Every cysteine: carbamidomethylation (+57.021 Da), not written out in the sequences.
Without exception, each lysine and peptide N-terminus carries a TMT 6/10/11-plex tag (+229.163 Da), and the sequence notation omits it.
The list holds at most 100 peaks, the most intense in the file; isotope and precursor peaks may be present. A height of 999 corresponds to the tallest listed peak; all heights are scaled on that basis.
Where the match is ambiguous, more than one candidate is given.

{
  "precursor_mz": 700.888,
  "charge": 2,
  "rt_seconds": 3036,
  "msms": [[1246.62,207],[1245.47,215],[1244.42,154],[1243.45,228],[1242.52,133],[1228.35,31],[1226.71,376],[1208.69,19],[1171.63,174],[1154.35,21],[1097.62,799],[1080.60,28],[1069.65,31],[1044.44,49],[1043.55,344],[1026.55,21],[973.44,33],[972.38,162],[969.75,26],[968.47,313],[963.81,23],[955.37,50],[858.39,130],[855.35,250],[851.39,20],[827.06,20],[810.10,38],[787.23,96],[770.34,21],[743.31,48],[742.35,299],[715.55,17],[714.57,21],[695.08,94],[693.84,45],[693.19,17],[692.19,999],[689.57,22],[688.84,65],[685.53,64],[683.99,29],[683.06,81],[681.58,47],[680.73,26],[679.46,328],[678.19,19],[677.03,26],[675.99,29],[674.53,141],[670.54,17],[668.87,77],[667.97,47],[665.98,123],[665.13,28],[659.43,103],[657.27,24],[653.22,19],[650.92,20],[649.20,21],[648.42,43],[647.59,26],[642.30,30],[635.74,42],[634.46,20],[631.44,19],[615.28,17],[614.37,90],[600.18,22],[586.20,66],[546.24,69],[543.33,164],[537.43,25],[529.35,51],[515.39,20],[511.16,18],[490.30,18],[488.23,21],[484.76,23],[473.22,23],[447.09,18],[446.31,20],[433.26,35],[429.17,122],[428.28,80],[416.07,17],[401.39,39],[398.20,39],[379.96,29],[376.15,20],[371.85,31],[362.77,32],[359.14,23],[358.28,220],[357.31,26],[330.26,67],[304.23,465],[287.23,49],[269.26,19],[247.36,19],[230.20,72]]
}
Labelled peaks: y2 = 304.23; b1 = 358.28; b1+i = 359.14; a2 = 401.39; b2 = 429.17; y3 = 433.26; a3 = 515.39; b3 = 543.33; y4 = 546.24; b4 = 614.37; b4+i = 615.28; y5-17 = 642.30; y5 = 659.43; prec-18^2 = 692.19; b5 = 742.35; b5+i = 743.31; y6-17 = 770.34; y6 = 787.23; b6 = 855.35; y7 = 858.39; y8-17 = 955.37; b7 = 968.47; y8 = 972.38; y8+i = 973.44; y9-17 = 1026.55; y9 = 1043.55; y9+i = 1044.44; b8-17 = 1080.60; b8 = 1097.62; b9 = 1226.71
Possible peptides:
1. QANAQLLEER [0.99]
Modified residues: only the fixed ones
Chemical formula: C56[13C]4H102N17[15N]O20
Monoisotopic mass: 1399.7622 Da
Share of listed intensity explained: 59%
Cleavages seen: 9 of 9
Residues the ladder does not order: none

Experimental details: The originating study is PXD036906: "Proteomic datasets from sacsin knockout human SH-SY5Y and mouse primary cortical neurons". Sample species: Mus musculus. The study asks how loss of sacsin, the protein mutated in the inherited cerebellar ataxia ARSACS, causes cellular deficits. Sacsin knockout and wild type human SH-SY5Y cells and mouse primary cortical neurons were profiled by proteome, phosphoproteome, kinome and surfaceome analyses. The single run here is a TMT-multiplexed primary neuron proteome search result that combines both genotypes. The digesting enzyme was trypsin. MS2 fragmentation method: CID. Fragment m/z values are accurate only to about 0.5.